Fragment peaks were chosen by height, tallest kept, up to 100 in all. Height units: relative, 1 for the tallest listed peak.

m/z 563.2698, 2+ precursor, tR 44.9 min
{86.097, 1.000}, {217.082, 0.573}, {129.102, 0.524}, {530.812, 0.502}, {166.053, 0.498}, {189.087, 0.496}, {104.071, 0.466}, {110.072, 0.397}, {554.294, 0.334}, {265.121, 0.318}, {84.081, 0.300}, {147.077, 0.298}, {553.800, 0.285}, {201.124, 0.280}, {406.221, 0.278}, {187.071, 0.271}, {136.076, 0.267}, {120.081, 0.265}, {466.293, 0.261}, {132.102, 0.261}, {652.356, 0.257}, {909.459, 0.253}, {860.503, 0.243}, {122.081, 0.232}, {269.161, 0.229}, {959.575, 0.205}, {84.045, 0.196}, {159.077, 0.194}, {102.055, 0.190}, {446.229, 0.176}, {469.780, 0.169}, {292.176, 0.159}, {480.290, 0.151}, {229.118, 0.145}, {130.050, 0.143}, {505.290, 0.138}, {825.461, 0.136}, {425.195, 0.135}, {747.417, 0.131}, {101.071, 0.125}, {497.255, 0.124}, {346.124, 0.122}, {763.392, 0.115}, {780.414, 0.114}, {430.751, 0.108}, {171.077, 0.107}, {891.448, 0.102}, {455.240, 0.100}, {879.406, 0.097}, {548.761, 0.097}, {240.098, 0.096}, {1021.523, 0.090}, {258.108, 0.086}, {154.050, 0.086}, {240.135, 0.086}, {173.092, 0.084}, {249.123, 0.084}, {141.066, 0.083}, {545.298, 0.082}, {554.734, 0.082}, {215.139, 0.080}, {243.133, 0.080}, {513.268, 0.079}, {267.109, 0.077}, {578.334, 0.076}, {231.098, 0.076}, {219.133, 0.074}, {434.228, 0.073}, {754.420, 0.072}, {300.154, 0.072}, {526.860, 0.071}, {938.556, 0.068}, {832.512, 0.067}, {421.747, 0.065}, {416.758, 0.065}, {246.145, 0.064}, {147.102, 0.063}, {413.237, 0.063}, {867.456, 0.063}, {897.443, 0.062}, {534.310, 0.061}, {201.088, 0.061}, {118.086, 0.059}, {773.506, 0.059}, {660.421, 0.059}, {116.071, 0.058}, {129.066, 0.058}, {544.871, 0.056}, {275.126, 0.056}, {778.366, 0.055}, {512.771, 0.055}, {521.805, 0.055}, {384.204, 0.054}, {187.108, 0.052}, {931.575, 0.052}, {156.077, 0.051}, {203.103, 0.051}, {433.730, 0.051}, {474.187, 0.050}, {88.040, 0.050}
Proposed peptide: SEEQFVHHI
Confidence: 99%
Mods: none
Calculated monoisotopic mass: 1124.5251 Da
Bond coverage: 7 of 8
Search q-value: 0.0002
From protein: RE1-silencing transcription factor (REST, Q13127)
Position in protein: 170-178
Measured neutral mass: 1124.525 Da
Residues whose order the peaks leave open: S1-E2
Ion assignments: 84.045 -> imm(E-H2O) | 86.097 -> imm(L/I) | 101.071 -> imm(Q) | 102.055 -> imm(E) | 110.072 -> imm(H) | 120.081 -> imm(F) | 132.102 -> y1 | 189.087 -> a2 | 217.082 -> b2 | 269.161 -> y2 | 346.124 -> b3 | 384.204 -> FVH internal | 406.221 -> y3 | 446.229 -> y7-H2O^2+ | 474.187 -> b4 | 505.290 -> y4 | 652.356 -> y5 | 763.392 -> y6-NH3 | 780.414 -> y6 | 891.448 -> y7-H2O | 909.459 -> y7

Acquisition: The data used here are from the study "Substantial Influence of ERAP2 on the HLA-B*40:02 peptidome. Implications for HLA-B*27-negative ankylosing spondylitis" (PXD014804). The sample was obtained from Homo sapiens. Sample details: strain: HMy2.C1R transfected with HLA-B*40:02; material: B lymphoblastoid cells; extract: HLA class I-bound peptides (W6/32 immunoaffinity, acid elution). The workflow contained no protease digestion step. Spectra were acquired by HCD fragmentation; the instrument was Q Exactive.